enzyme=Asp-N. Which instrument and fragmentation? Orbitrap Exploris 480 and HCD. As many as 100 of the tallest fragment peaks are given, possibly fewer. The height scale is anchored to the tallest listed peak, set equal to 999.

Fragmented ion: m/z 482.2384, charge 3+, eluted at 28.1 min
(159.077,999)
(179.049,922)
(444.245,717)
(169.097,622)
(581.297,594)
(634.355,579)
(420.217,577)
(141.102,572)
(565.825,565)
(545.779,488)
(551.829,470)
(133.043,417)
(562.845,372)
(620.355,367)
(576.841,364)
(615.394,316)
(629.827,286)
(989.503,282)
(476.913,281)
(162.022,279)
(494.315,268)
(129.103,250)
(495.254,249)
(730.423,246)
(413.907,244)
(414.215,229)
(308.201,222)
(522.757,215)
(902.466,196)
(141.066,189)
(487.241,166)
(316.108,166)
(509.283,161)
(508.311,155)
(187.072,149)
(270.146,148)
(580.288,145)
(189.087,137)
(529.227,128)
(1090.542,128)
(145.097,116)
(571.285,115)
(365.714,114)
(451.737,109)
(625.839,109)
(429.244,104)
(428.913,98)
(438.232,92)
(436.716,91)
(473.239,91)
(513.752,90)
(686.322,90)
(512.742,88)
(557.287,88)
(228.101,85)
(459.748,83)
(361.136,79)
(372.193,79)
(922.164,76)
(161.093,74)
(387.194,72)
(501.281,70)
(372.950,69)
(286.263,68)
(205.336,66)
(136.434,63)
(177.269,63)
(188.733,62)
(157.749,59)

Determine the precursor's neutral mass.
1443.693 Da = 3 × (m/z − 1.00728).

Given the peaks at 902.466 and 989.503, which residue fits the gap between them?
Subtraction gives 87.037, which matches the residue mass of serine (S) (87.032).

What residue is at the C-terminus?
Valine, V.

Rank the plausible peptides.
{"DAPATSGDN[Deamidated]NRKVV": "secure"}

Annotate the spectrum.
| m/z | ion |
|---|---|
| 159.08 | a2 |
| 187.07 | b2 |
| 270.15 | internal PAT |
| 308.20 | y5++ |
| 361.14 | internal TSGD |
| 365.71 | y6++ |
| 420.22 | y12+++ |
| 451.74 | y8++ |
| 495.25 | y9++ |
| 529.23 | internal PATSGD |
| 545.78 | y10++ |
| 581.30 | y11++ |
| 615.39 | y5 |
| 629.83 | y12++ |
| 730.42 | y6 |
| 902.47 | y8 |
| 989.50 | y9 |
| 1090.54 | y10 |